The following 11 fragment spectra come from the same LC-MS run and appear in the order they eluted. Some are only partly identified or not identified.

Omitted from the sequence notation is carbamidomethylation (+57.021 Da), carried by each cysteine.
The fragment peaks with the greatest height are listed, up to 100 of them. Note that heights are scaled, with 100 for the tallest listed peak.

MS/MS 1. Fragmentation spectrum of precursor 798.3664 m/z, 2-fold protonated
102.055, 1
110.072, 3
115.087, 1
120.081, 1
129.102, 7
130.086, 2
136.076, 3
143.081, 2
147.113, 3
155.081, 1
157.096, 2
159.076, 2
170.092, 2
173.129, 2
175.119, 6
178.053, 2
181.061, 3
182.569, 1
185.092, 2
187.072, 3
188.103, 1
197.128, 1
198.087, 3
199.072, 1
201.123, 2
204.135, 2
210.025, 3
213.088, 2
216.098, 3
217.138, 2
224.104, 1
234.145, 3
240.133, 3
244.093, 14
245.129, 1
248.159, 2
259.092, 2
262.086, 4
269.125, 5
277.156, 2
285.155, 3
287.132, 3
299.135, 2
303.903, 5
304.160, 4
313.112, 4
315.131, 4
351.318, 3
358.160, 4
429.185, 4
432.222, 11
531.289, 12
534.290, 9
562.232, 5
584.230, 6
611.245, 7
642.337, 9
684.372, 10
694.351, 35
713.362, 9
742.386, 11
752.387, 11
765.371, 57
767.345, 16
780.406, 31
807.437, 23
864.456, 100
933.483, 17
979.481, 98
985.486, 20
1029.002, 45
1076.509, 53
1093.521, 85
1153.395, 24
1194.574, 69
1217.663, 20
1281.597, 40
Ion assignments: 175.119 is y1+, 304.160 is y2+, 432.222 is y3+, 531.289 is y4+, 694.351 is y5+, 807.437 is y6+, 864.456 is y7+, 979.481 is y8+, 1093.521 is y9+, 1194.574 is y10+, 1281.597 is y11+, 187.072 is b2+, 244.093 is b3+, 315.131 is b4+, 287.132 is y2-NH3+, 1076.509 is y9-NH3+, 159.076 is a2+, 216.098 is a3+, 277.156 is int(LY), 102.055 is E immonium, 136.076 is Y immonium
Candidate: ADGASTNN(deam)GLYVQER
Probability correct: 0.99
Modified residues: deamidation on N8; Molecular formula: C65H102N20O27

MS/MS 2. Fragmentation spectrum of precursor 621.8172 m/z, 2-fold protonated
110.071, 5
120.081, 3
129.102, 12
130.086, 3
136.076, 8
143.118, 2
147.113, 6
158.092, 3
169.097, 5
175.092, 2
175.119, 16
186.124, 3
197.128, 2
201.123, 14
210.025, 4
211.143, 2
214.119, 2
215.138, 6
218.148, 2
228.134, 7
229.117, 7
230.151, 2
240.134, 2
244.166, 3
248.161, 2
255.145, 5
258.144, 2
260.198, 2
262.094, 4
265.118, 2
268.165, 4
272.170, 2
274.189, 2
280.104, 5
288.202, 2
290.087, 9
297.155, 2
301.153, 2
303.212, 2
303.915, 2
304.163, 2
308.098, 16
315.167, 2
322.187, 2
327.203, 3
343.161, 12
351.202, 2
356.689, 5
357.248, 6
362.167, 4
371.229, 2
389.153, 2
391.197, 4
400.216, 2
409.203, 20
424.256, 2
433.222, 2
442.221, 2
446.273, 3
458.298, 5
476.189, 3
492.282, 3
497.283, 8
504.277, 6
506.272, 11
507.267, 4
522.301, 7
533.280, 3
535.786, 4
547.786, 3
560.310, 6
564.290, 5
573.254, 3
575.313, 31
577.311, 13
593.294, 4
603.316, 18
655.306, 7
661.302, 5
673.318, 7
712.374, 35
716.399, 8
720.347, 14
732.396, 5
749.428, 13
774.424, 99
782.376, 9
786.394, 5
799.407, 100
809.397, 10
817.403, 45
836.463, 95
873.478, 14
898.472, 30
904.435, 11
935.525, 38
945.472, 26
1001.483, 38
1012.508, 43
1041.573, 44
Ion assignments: 175.119 is y1+, 391.197 is y3+, 504.277 is y4+, 575.313 is y5+, 712.374 is y6+, 356.689 is y6++, 799.407 is y7+, 898.472 is y8+, 1012.508 is y9+, 229.117 is b2+, 343.161 is b3+, 158.092 is y1-NH3+, 782.376 is y7-NH3+, 201.123 is a2+, 315.167 is a3+, 301.153 is int(NVS), 322.187 is int(HAL), 327.203 is int(LNV), 110.071 is H immonium
Candidate: DLNVSHALTDR isolated at M+2
Probability correct: 0.99
Modified residues: none; Molecular formula: C51H85N17O19

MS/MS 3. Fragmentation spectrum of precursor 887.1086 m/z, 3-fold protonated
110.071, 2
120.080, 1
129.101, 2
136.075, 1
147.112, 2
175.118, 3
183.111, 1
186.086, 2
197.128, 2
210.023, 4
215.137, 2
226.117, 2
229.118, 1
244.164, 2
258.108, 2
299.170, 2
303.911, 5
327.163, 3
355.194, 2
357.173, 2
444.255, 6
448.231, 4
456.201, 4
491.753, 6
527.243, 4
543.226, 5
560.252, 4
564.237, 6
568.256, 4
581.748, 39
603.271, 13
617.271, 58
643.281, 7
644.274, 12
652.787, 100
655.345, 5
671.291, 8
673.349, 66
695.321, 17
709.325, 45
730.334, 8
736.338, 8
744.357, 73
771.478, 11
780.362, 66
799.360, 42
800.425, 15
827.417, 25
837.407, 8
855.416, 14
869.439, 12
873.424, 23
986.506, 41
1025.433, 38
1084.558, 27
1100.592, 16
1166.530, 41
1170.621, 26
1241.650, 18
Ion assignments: 147.112 is y1+, 448.231 is y4+, 673.349 is y6+, 873.424 is y8+, 986.506 is y9+, 1170.621 is y11+, 1241.650 is y12+, 186.086 is b2+, 543.226 is b5+, 671.291 is b6+, 1025.433 is b9+, 581.748 is b10++, 617.271 is b11++, 652.787 is b12++, 709.325 is b13++, 780.362 is b15++, 129.101 is y1-H2O+, 655.345 is y6-H2O+, 855.416 is y8-H2O+, 644.274 is b12-NH3++, 736.338 is b14-NH3++, 226.117 is int(QP), 327.163 is int(PQT), 527.243 is int(PQTEA), 110.071 is H immonium, 136.075 is Y immonium
Candidate: NAGYHQQPEHAALAALLEAPQTEAK isolated at M+1
Probability correct: 0.99
Modified residues: none; Molecular formula: C116H180N34O38

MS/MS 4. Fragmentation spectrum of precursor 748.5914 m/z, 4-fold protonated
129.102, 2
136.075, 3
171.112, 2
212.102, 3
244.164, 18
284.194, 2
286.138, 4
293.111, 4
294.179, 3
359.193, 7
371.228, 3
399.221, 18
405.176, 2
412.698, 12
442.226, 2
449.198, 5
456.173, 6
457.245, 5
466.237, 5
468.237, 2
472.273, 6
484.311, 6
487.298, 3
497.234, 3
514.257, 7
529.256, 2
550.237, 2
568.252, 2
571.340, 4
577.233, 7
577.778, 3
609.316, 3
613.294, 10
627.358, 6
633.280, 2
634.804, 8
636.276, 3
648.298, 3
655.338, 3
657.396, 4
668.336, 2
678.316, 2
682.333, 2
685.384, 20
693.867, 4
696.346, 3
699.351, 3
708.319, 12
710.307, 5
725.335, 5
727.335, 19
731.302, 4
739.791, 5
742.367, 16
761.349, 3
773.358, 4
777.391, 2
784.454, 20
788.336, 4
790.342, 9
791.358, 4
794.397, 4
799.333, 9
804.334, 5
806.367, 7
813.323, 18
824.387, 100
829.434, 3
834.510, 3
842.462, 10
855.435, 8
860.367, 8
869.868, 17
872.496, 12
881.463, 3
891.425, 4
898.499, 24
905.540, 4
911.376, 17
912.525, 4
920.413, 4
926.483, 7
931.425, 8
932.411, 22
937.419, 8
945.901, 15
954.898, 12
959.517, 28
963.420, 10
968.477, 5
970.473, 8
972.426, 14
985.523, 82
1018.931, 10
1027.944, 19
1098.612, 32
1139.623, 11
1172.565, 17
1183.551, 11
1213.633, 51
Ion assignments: -
Candidate: unknown

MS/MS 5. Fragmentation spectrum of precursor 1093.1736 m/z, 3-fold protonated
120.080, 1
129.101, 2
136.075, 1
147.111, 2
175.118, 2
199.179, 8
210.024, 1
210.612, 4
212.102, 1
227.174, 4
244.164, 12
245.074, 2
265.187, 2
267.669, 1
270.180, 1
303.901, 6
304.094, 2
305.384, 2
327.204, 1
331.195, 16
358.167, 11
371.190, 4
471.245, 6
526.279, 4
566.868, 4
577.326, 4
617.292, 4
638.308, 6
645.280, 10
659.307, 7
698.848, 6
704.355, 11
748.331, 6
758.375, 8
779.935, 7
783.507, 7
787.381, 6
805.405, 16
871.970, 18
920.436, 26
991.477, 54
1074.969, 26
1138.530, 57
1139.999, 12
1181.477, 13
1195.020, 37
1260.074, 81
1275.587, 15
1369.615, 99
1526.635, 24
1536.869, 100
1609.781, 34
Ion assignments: 147.111 is y1+, 244.164 is y2+, 331.195 is y3+, 577.326 is y5+, 805.405 is y8+, 920.436 is y9+, 991.477 is y10+, 1138.530 is y11+, 1275.587 is y12+, 638.308 is y12++, 1074.969 is y19++, 1260.074 is y22++, 227.174 is b2+, 471.245 is b4+, 659.307 is b6+, 758.375 is b7+, 129.101 is y1-H2O+, 1195.020 is y21-NH3++, 199.179 is a2+, 270.180 is int(GVL), 304.094 is int(DMG), 358.167 is int(KDN), 371.190 is int(LQE), 120.080 is F immonium
Candidate: ILEDMGVLQELKDNNECHFADNGGFVSPK isolated at M+1
Probability correct: 0.85
Modified residues: only the fixed ones; Molecular formula: C141H218N38O48S2

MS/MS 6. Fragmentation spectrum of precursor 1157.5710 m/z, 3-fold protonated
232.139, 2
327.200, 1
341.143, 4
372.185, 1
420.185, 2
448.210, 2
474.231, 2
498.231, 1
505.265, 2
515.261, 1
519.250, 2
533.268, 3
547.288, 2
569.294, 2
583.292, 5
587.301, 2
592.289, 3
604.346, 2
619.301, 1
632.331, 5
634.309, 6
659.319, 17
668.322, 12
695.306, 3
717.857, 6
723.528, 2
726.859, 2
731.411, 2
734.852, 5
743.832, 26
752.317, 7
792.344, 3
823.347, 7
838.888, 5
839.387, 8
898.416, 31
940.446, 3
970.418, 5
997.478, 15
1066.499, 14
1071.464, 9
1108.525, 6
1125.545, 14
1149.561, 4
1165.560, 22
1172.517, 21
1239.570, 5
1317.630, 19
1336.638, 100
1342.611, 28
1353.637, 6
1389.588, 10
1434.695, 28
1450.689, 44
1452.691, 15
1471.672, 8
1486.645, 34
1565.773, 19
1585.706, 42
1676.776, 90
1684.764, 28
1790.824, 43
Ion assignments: 232.139 is y2+, 547.288 is y5+, 634.309 is y6+, 898.416 is y8+, 997.478 is y9+, 1125.545 is y10+, 1239.570 is y11+, 1336.638 is y12+, 1450.689 is y13+, 1676.776 is y15+, 838.888 is y15++, 1790.824 is y16+, 327.200 is b3+, 1066.499 is b10+, 1165.560 is b11+, 583.292 is b11++, 1353.637 is b13+, 726.859 is b14++, 1108.525 is y10-NH3+, 668.322 is b13-H2O++, 1434.695 is b14-H2O+, 717.857 is b14-H2O++, 1452.691 is b27-H2O++, 341.143 is int(NPE), 839.387 is y15++ isotope
Candidate: VNILEGHTSDVTSVILNPENPNQVYTSSLDGR isolated at M+2
Probability correct: 0.80
Competing matches: VNILEGHTSDVTSVILN(deam)PENPNQVYTSSLDGR isolated at M+1 - 0.10
The extra dalton could be deamidation or an isotope peak.

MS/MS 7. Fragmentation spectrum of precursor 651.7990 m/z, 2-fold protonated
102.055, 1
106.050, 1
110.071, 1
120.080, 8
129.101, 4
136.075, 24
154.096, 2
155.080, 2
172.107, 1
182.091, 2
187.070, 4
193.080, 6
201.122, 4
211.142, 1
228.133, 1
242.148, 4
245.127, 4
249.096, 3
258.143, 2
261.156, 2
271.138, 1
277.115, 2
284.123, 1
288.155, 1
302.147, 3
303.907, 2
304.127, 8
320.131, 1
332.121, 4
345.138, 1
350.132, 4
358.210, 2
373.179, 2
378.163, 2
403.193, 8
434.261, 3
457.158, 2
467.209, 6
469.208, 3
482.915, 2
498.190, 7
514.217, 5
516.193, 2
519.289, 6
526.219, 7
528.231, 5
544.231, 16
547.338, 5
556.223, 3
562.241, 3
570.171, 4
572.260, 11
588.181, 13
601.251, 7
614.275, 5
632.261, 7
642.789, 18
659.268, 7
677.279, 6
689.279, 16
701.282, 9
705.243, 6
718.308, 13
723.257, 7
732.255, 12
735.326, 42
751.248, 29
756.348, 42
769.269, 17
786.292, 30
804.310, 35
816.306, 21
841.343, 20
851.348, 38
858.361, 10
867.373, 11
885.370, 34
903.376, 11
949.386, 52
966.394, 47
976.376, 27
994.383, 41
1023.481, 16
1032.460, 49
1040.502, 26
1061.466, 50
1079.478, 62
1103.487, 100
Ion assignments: -
Candidate: unidentified

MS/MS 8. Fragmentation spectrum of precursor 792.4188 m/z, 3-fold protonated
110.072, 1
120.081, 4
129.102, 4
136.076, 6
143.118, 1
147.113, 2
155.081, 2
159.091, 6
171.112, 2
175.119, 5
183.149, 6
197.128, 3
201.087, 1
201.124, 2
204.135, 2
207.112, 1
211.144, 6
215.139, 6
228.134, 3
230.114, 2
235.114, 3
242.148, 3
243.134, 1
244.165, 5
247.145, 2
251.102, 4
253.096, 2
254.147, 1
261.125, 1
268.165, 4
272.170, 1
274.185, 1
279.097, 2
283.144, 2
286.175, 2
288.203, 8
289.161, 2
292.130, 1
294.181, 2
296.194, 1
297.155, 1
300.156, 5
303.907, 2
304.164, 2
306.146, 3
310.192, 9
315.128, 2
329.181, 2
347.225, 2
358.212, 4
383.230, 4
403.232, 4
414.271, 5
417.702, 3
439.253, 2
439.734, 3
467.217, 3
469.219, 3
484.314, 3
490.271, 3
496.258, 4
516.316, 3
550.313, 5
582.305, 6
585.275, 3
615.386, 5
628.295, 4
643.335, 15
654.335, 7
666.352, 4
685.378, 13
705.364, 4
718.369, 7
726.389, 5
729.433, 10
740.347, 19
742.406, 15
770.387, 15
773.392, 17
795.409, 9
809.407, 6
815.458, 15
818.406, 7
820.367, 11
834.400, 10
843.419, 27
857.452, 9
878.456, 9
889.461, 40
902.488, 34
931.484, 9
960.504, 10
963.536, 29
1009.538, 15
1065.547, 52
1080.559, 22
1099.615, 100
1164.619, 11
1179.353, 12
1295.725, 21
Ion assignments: 175.119 is y1+, 288.203 is y2+, 403.232 is y3+, 516.316 is y4+, 615.386 is y5+, 815.458 is y7+, 902.488 is y8+, 1065.547 is y9+, 286.175 is b3+, 383.230 is b4+, 1009.538 is b10+, 155.081 is b2-H2O+, 268.165 is b3-H2O+, 582.305 is b12-H2O++, 300.156 is int(AEV), 469.219 is int(PYAH), 110.072 is H immonium, 136.076 is Y immonium
Candidate: ATLPYAHIAAATQYSAEVLDLR isolated at M+1
Probability correct: 0.98
Modified residues: none; Molecular formula: C107H168N28O33

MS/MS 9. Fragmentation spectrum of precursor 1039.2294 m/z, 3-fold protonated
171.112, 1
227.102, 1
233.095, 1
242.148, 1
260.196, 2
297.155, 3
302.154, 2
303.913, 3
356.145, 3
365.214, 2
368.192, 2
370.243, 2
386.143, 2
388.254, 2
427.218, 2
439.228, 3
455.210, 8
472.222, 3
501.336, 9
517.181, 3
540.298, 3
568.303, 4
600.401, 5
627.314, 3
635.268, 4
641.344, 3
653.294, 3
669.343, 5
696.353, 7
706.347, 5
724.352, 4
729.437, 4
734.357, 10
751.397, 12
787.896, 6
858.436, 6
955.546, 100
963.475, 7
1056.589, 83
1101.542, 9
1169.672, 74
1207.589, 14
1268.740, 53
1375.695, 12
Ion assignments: 260.196 is y2+, 388.254 is y3+, 501.336 is y4+, 600.401 is y5+, 955.546 is y8+, 1056.589 is y9+, 1169.672 is y10+, 1268.740 is y11+, 171.112 is b2+, 302.154 is b3+, 653.294 is b6+, 1207.589 is b11+, 1375.695 is b13+, 787.896 is b15++, 370.243 is y3-H2O+, 472.222 is b5-H2O+, 734.357 is b7-H2O+, 227.102 is int(PE), 233.095 is int(MT), 242.148 is int(LQ), 297.155 is int(PAQ), 356.145 is int(PEE), 368.192 is int(PAQA), 439.228 is int(PAQAA), 455.210 is int(PEEV), 696.353 is int(PEEVLQ)
Candidate: GIMTSYVEKPTPAQAASLVLTPEEVLQLK isolated at M+2
Probability correct: 0.98
Modified residues: none; Molecular formula: C140H233N33O44S

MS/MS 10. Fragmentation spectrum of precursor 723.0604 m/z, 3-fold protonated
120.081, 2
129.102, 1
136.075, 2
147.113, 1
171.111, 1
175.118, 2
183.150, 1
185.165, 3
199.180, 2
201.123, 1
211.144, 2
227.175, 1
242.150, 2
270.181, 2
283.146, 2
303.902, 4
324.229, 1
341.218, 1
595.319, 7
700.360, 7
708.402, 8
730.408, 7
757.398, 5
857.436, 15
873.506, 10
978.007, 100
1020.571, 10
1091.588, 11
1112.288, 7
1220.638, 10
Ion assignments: 175.118 is y1+, 595.319 is y5+, 708.402 is y6+, 757.398 is y13++, 857.436 is y15++, 978.007 is y18++, 270.181 is b3+, 341.218 is b4+, 185.165 is a2+, 171.111 is int(IG), 199.180 is int(LL-CO), 201.123 is int(LS), 227.175 is int(LL), 242.150 is int(QL), 120.081 is F immonium
Candidate: VIGALAEKGDIEQLLSFVSR with a sodium ion in place of a proton (+21.982 Da) (unlocalised)
Probability correct: 0.40

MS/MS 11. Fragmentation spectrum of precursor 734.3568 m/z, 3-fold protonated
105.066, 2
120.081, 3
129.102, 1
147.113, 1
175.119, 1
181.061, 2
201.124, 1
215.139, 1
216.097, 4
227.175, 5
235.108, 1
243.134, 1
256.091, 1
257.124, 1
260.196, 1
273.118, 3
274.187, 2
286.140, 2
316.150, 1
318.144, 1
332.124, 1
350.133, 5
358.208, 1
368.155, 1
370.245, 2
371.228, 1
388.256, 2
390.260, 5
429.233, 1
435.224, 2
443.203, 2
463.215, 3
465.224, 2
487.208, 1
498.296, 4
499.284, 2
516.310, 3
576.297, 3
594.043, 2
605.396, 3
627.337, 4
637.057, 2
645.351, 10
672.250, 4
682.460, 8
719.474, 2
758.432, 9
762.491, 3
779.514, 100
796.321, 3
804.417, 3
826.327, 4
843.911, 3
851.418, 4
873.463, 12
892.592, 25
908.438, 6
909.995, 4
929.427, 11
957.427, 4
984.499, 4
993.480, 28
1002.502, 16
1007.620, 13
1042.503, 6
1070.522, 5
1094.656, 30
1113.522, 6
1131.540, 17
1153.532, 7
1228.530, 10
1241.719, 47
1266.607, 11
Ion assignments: 147.113 is y1+, 260.196 is y2+, 388.256 is y3+, 516.310 is y4+, 645.351 is y5+, 758.432 is y6+, 873.463 is y7+, 1002.502 is y8+, 1131.540 is y9+, 908.438 is y15++, 993.480 is y17++, 216.097 is b2+, 273.118 is b3+, 957.427 is b9+, 1070.522 is b10+, 129.102 is y1-H2O+, 370.245 is y3-H2O+, 371.228 is y3-NH3+, 499.284 is y4-NH3+, 627.337 is y5-H2O+, 984.499 is y8-H2O+, 1113.522 is y9-H2O+, 256.091 is b3-NH3+, 826.327 is b8-H2O+, 929.427 is a9+, 435.224 is int(FSSI), 120.081 is F immonium
Candidate: SQGLDFSSILEEDIEQQLK with a sodium ion in place of a proton (+21.982 Da) (unlocalised)
Probability correct: 0.90

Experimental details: The sample material stems from Polytomella sp. SAG 198.80. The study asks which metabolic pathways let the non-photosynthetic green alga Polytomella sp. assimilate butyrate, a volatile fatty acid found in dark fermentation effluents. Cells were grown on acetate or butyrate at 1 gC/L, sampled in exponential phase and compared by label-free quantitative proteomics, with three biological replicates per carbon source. Sample conditions: strain: SAG 198.80; material: cells; medium: HAP medium with acetate (1 gC/L); time: exponential growth phase. Proteolytic enzyme: trypsin. The instrument was Q Exactive HF.